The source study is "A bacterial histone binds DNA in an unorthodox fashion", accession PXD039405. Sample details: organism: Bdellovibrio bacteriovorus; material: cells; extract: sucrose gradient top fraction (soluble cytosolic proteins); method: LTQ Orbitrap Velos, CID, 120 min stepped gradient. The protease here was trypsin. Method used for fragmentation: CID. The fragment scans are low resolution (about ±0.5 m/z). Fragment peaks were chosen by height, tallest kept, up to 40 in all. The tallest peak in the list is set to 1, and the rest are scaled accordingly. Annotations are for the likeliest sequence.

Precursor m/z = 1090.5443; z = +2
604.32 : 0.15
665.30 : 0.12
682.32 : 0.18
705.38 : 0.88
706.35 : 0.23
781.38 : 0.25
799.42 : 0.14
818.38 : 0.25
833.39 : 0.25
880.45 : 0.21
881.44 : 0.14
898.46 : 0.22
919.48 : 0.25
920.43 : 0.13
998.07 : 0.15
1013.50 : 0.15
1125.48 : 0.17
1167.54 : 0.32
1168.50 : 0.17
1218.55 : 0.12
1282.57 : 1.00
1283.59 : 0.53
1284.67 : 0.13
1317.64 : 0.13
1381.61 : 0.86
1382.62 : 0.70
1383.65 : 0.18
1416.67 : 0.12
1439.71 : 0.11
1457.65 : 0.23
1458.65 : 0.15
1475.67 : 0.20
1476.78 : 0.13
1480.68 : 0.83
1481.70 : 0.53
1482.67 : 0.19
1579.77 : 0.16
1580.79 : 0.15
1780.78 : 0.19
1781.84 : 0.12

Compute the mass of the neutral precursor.
With 1.00728 as the proton mass, (m/z − 1.00728) × 2 = 2179.074 Da.

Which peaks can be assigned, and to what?
604.32 y5
705.38 y6 +T
818.38 y7 +I
919.48 y8 +T
1167.54 y10 +M[+15.9949]T
1282.57 y11 +D
1381.61 y12 +V
1480.68 y13 +V
1579.77 y14 +V
1780.78 y17 +GGS
998.07 y19++ +LT
799.42 b9
898.46 b10 +V
1013.50 b11 +D
1475.67 b15
682.32 b8-H2O
781.38 b9-H2O
880.45 b10-H2O
1457.65 b15-H2O
706.35 y6 isotope
920.43 y8 isotope
1168.50 y10 isotope
1283.59 y11 isotope
1382.62 y12 isotope
1476.78 b15 isotope
1481.70 y13 isotope
1580.79 y14 isotope
1781.84 y17 isotope

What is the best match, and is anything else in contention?
GQLTGGSVVVDM[+15.9949]TTITNEDVK (99%)

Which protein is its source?
YCE I like family protein (Bd2001, Q6MLK7, Bdellovibrio bacteriovorus), residues 60 to 80.

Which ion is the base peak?
m/z 1282.57 corresponds to y11, i.e. the last 11 residues (DMTTITNEDVK), charge 1+.

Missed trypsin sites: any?
None were missed.